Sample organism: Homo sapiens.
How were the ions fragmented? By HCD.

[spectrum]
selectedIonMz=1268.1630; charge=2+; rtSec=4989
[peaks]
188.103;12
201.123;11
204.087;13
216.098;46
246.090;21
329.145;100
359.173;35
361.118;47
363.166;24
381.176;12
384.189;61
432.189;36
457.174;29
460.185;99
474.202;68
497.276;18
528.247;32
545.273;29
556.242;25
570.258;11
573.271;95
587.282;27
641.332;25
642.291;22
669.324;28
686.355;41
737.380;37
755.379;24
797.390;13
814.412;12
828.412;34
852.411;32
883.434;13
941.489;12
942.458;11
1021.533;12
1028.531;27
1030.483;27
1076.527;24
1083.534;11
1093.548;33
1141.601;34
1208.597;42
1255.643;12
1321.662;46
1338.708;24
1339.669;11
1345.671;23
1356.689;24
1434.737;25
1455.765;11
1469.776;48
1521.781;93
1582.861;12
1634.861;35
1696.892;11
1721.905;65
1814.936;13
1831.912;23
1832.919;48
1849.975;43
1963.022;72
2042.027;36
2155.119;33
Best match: VDNMIIQSISLLDQLDKDINTF 99%
Modified residues: none | Calculated monoisotopic mass: 2534.2938 Da | Precursor mass error: +7.0 ppm | Explained intensity: 71% | Backbone bonds with an ion: 15 of 21
Fragment matches: 329.145 is b3 | 460.185 is b4 | 573.271 is b5 | 1521.781 is y13 | 1963.022 is y17 | 474.202 is int. DNMI | 1721.905 is y15 | 1832.919 is y16-NH3 | 361.118 is int. DNM | 216.098 is int. QS | 1321.662 is y11 | 1849.975 is y16 | 1208.597 is y10 | 686.355 is b6 | 737.380 is y6 | 432.189 is a4 | 2042.027 is b18 | 1634.861 is y14 | 359.173 is int. NMI | 2155.119 is b19 | 1093.548 is y9 | 852.411 is y7 | 545.273 is a5 | 669.324 is b6-NH3 | 556.242 is b5-NH3 | 1434.737 is y12 | 1076.527 is y9-NH3 | 363.166 is y3-H2O | 1831.912 is y16-H2O | 246.090 is int. NM | 797.390 is b7-NH3 | 883.434 is b8-H2O | 814.412 is b7 | 188.103 is int. QS-CO | 1021.533 is b18^2 | 381.176 is y3 | 201.123 is int. SI | 1083.534 is b10-H2O